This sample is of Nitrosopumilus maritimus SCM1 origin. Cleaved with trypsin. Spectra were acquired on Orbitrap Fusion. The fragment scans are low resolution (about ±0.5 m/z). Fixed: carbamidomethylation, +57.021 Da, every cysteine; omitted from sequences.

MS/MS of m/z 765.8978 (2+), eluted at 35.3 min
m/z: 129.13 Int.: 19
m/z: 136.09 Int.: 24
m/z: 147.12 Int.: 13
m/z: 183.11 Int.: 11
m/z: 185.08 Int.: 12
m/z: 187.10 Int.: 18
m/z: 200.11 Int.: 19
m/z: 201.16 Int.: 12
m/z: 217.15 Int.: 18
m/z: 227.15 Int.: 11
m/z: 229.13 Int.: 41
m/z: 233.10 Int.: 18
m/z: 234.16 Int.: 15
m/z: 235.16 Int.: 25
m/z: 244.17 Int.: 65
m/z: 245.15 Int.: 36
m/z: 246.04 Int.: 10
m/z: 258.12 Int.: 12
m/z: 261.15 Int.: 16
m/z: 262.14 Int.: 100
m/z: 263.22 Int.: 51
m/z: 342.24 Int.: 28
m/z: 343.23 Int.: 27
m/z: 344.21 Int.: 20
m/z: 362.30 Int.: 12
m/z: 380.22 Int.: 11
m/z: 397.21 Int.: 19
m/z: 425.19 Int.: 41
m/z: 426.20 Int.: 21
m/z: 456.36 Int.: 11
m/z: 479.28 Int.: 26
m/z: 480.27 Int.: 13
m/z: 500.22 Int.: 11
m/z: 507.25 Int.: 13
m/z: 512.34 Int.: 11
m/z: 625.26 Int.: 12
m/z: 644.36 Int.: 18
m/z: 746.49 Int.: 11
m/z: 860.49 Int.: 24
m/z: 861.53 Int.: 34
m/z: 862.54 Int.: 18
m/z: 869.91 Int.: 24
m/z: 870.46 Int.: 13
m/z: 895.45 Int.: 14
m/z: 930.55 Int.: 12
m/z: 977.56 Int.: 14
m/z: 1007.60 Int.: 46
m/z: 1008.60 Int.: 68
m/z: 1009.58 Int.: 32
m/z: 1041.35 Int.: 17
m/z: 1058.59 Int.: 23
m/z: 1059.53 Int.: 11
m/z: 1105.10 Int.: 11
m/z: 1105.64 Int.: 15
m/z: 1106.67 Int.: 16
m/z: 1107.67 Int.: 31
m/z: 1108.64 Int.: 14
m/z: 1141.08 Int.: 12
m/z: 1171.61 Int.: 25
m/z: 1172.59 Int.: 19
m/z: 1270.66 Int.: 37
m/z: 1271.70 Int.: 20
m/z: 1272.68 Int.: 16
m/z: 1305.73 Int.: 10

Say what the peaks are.
147.12 → y1+ +K
244.17 → y2+ +P
343.23 → y3+ +V
456.36 → y4+ +I
644.36 → y6+ +ST
860.49 → y8+ +SE
1007.60 → y9+ +F
1106.67 → y10+ +V
262.14 → b2+ +FN
425.19 → b3+ +Y
129.13 → y1-H2O+
227.15 → y2-NH3+
507.25 → b4-NH3+
870.46 → b7-NH3+
1171.61 → b10-NH3+
1270.66 → b11-NH3+
397.21 → a3+
136.09 → Imm-Y
1172.59 → b10-NH3+ isotope
1271.70 → b11-NH3+ isotope

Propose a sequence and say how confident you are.
1. FNYVFSESTIVPK (prob. 0.99)